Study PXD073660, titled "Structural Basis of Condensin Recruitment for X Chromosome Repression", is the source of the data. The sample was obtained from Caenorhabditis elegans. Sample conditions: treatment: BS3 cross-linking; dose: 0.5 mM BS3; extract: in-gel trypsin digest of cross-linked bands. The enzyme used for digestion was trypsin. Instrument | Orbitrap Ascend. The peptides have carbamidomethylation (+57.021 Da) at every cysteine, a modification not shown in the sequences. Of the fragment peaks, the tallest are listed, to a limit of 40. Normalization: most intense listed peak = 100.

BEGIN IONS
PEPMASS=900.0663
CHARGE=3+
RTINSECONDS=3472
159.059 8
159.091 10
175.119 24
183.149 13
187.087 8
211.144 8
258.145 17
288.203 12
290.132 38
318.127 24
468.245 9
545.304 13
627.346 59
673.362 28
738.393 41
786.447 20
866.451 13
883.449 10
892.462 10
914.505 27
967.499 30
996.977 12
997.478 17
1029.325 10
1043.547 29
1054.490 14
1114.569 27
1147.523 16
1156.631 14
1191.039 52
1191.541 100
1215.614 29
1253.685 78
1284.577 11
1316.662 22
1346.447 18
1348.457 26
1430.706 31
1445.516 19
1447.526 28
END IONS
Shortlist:
  MWSGEDSTAEDDVPLEQIQQEIR plus a sodium ion in place of a proton (+21.982 Da), site not determined - 0.90
Measured neutral mass: 2697.177 Da
Ions assigned: y1 at 175.119, y2 at 288.203, y4 at 545.304, y5 at 673.362, y6 at 786.447, y7 at 914.505, y8 at 1043.547, y9 at 1156.631, y10 at 1253.685, y10 2+ at 627.346, y17 2+ at 996.977, y18 2+ at 1054.490, y20 2+ at 1147.523, y21 2+ at 1191.039, b2 at 318.127, b12 at 1346.447, b13 at 1445.516, a2 at 290.132, internal PL-CO at 183.149, internal PL at 211.144, internal PLEQ at 468.245, imm W at 159.091, y17 2+ 13C at 997.478, y21 2+ 13C at 1191.541